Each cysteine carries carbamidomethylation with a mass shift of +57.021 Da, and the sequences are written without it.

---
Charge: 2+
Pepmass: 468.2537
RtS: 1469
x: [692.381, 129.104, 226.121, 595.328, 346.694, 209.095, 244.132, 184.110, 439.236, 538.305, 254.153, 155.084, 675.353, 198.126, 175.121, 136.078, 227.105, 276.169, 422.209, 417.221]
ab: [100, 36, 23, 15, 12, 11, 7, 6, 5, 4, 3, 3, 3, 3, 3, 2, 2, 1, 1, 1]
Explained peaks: y1+ 175.121, y2+ 276.169, y3+ 439.236, y4+ 538.305, y5+ 595.328, y6+ 692.381, y6++ 346.694, b2+ 244.132, y3-NH3+ 422.209, y6-NH3+ 675.353, b2-H2O+ 226.121, b2-NH3+ 227.105, internal PG 155.084, internal PGV 254.153, internal PGVY 417.221, imm. Y 136.078
Assignment: DKPGVYTR
ID confidence: high, 85%
Other candidates: N[+0.9840]KPGVYTR - very low, 5%
More than one peptide fits the precursor and some of the fragments.
Mods: none; Calculated monoisotopic mass: 934.4872 Da; Error: +6.0 ppm; Share of listed intensity explained: 77%; Precursor neutral mass: 934.493 Da

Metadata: The sample originates from Homo sapiens. Digestion: trypsin. Dissociation method: HCD.